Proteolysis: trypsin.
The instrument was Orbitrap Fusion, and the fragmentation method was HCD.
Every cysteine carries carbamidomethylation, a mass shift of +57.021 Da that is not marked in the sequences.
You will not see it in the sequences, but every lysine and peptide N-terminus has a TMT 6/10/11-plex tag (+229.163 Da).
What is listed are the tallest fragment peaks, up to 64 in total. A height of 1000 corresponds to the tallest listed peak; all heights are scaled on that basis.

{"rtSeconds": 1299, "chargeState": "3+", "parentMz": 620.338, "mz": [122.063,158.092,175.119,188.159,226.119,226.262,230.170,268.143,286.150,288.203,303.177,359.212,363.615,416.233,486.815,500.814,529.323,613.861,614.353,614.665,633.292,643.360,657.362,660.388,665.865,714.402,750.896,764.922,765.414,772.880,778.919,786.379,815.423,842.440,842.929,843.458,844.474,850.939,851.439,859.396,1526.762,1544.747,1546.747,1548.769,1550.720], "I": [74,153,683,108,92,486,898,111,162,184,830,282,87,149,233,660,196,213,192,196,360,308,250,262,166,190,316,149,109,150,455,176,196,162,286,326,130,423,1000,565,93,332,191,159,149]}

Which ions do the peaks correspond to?
175.119 y1 +R, 303.177 y2 +Q, 633.292 y5 +SNE, 859.396 y7 +PE, 750.896 y11^2, 359.212 b1 +E, 416.233 b2 +G, 529.323 b3 +L, 643.360 b4 +N, 500.814 b5^2 +K, 613.861 b7^2 +PE, 714.402 b9^2 +SN, 778.919 b10^2 +E, 158.092 y1-NH3, 286.150 y2-NH3, 614.665 precursor-NH3^3, 230.170 intact tag

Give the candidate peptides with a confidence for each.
{"EGLNKPESNEQR": "99%"}

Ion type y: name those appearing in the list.
y1, y2, y5, y7 and y11.

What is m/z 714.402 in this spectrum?
What appears at m/z 714.402 is b9^2, namely the first 9 residues (EGLNKPESN), charge 2+.

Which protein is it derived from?
Actin-related protein 8 (ACTR8, Q9H981), residues 95 to 106.

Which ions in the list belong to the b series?
b1, b2, b3, b4, b5, b7, b9 and b10.